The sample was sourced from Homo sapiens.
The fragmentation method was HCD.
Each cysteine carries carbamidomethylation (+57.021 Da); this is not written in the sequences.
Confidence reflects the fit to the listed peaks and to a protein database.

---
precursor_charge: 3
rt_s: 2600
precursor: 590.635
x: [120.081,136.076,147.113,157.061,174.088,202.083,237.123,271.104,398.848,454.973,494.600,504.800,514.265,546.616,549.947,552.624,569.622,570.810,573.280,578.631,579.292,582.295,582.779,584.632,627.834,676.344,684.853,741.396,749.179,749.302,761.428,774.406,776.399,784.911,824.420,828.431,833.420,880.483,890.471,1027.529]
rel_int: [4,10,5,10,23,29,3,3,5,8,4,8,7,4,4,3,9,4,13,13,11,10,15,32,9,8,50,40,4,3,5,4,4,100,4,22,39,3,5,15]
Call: NSSINNIHEMEIQLK
How sure: 0.99
Matched intensity: 67% | Bonds covered: 10 of 14 | From protein: Centrosomal protein of 55 kDa (CEP55, Q53EZ4) | Measured neutral mass: 1768.883 Da | Residues whose order the peaks leave open: M10-L14
Marked peaks: 147.11: y1, 174.09: a2, 202.08: b2, 271.10: b3-H2O, 494.60: y12³⁺, 514.27: y8²⁺, 552.62: y14³⁺, 570.81: y9²⁺, 584.63: parent-H2O³⁺, 627.83: y10²⁺, 676.34: y11-NH3²⁺, 684.85: y11²⁺, 741.40: y12²⁺, 761.43: y6, 776.40: y13-NH3²⁺, 784.91: y13²⁺, 828.43: y14²⁺, 890.47: y7, 1027.53: y8